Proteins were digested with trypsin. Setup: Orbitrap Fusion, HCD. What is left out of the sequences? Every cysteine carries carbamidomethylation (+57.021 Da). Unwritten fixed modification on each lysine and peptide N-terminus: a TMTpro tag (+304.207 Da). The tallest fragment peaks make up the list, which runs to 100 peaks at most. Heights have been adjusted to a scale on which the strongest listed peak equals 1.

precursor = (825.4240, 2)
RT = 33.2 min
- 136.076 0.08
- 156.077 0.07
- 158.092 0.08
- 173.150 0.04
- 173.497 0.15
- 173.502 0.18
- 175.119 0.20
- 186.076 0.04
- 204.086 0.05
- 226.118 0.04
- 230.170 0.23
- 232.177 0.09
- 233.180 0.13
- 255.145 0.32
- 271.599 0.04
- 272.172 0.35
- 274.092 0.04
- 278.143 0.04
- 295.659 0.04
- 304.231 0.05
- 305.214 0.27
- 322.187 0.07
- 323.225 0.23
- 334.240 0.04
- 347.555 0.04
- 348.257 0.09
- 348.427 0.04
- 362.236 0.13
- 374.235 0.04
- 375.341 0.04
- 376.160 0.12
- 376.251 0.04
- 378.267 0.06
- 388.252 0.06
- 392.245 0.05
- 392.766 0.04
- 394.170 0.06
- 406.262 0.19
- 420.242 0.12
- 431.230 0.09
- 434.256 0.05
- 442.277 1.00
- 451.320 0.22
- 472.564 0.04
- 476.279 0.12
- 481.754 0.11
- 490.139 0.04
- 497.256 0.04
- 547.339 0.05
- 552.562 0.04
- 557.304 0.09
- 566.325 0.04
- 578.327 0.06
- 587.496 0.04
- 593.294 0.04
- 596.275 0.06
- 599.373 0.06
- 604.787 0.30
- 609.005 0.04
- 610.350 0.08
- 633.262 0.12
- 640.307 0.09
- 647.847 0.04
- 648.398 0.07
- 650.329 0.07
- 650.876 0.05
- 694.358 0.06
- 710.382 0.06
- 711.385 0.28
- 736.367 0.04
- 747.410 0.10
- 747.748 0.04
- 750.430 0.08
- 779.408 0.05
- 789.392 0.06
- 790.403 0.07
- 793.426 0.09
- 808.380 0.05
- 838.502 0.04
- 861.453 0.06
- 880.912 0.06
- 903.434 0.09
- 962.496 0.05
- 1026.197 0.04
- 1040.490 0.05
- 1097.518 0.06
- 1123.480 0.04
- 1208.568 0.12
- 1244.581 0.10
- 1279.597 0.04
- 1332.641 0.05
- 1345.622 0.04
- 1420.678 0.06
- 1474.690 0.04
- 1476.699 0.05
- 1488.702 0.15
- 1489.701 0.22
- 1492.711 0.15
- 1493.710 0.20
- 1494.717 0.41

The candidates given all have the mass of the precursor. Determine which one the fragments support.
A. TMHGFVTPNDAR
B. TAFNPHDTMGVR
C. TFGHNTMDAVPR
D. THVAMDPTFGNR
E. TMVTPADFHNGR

C; TFGHNTMDAVPR. Count of matched b and y ions: 3 for A, 3 for B, 19 for C, 3 for D and 3 for E.

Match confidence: confident, 99%
Fragment matches:
158.092	y1-NH3
175.119	y1
255.145	y2-NH3
272.172	y2
305.214	cleaved tag
378.267	a1
406.262	b1
442.277	y4
481.754	b6²⁺
557.304	y5
596.275	b8-NH3²⁺
604.787	b8²⁺
610.350	b3
640.307	b9²⁺
747.410	b4
789.392	y7
861.453	b5
903.434	y8
962.496	b6
1040.490	y9
1097.518	y10
1208.568	b8
1244.581	y11
1279.597	b9